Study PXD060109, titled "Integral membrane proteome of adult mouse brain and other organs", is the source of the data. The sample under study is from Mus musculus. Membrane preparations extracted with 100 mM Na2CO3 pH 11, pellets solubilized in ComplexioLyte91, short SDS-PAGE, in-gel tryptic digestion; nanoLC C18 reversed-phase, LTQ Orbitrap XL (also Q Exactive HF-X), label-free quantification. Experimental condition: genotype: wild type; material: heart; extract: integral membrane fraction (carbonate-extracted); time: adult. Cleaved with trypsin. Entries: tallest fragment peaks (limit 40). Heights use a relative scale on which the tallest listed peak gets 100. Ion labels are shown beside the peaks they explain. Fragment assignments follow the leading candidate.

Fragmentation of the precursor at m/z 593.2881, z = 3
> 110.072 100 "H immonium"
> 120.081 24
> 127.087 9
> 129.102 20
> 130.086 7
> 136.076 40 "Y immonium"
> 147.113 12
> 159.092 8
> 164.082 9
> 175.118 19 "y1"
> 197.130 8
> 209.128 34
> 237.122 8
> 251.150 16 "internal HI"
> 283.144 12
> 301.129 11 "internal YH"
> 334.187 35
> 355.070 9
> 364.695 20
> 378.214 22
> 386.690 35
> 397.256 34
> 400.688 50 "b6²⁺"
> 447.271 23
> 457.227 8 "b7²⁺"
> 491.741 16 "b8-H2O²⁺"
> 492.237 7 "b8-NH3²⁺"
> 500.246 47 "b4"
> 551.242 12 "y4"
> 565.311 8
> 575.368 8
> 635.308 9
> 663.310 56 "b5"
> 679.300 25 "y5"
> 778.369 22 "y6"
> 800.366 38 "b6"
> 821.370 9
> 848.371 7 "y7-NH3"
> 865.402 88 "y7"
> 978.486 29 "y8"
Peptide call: N[Deamidated]RLDYHISVQNMMR 95%
Molecular formula: C74H120N24O23S2
Calculated mass: 1776.8400 Da
Backbone bonds with an ion: 8 of 13
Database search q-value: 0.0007